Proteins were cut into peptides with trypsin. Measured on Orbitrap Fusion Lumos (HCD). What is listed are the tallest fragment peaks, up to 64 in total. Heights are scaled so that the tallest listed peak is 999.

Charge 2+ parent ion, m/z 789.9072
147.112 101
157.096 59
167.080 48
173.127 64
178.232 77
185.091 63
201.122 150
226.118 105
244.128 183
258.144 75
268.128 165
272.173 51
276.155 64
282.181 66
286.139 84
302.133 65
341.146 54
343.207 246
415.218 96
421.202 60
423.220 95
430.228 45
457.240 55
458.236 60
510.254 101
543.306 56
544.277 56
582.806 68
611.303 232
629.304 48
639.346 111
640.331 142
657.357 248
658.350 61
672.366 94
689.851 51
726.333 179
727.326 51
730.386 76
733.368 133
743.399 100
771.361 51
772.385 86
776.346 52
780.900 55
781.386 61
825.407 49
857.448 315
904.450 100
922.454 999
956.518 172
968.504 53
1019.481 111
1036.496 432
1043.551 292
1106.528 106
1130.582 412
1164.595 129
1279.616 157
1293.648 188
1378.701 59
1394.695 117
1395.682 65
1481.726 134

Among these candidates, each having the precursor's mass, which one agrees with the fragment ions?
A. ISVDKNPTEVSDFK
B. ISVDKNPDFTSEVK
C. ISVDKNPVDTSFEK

C
Matched b and y ion counts: 14 for A, 14 for B and 20 for C.

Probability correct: 0.99
Peak identities:
  922.454 y8
  1036.496 y9
  657.357 b6
  611.303 y5
  244.128 int(DK)
  726.333 y6
  1279.616 y11
  201.122 b2
  640.331 b6-NH3
  733.368 y13++
  1164.595 y10
  639.346 b6-H2O
  1019.481 y9-NH3
  510.254 y4
  147.112 y1
  904.450 y8-H2O
  415.218 b4
  423.220 y3
  258.144 y2-H2O
  582.806 y10++
  282.181 b3-H2O
  302.133 int(SVD)
  276.155 y2
  173.127 a2
  781.386 parent-NH3++
  1378.701 y12
  543.306 b5
  457.240 int(VDKN)
  780.900 parent-H2O++
  968.504 b9
  689.851 y12++
  825.407 y7
  430.228 int(SVDK)